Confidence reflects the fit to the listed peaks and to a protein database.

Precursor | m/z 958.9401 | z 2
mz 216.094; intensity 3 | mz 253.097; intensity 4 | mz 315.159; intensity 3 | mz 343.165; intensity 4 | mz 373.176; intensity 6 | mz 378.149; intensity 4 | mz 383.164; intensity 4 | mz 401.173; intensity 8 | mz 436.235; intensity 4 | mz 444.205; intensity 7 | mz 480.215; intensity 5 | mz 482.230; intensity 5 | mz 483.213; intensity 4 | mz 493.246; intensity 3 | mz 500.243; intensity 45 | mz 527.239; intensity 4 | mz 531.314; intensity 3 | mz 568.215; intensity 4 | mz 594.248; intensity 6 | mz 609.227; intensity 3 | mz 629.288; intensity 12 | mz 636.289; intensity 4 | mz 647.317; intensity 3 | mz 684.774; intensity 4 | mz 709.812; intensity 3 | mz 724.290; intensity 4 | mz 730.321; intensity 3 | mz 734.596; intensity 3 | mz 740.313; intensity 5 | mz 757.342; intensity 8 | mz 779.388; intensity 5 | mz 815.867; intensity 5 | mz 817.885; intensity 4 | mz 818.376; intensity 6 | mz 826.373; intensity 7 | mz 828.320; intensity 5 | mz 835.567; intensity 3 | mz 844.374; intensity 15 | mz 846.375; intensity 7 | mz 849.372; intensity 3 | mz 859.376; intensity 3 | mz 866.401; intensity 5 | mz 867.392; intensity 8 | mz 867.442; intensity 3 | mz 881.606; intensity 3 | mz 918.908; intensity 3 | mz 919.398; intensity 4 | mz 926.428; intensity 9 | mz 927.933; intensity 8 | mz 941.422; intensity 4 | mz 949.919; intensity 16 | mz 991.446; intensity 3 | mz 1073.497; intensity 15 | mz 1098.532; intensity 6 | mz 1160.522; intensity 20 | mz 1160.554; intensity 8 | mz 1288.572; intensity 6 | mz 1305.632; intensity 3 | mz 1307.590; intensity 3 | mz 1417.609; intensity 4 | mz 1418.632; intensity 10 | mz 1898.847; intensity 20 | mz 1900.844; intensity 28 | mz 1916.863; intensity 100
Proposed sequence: NATNVEQSFM(+15.99)TM(+15.99)AAEIK - confident, 99%
Modified residues: oxidation on M10 and oxidation on M12; Calculated monoisotopic mass: 1915.8656 Da; Precursor error: +0.0 ppm; Share of listed intensity explained: 59%; Backbone bonds with an ion: 10 of 16; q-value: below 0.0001; Stretches of unproven order: N1-A2, T11-M12, A13-K17
Annotation: {"531.31": "y_5", "779.39": "y_7 +TM(+15.99)", "926.43": "y_8 +M(+15.99)", "1073.50": "y_9 +F", "1160.52": "y_10 +S", "1288.57": "y_11 +Q", "1417.61": "y_12 +E", "815.87": "y_14++ +NV", "866.40": "y_15++ +T", "401.17": "b_4", "500.24": "b_5 +V", "629.29": "b_6 +E", "757.34": "b_7 +Q", "844.37": "b_8 +S", "991.45": "b_9 +F", "636.29": "y_11-NH3++", "383.16": "b_4-H2O", "482.23": "b_5-H2O", "483.21": "b_5-NH3", "740.31": "b_7-NH3", "826.37": "b_8-H2O", "949.92": "precursor-H2O++", "1916.86": "precursor", "444.21": "internal TNVE"}

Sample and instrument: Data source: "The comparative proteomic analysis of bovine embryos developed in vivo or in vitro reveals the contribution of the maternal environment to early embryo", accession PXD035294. The sample is from Bos taurus. Experimental condition: material: pool of 4 embryos; time: 8-12 cell stage. Digestion was done with trypsin. Acquisition instrument: timsTOF.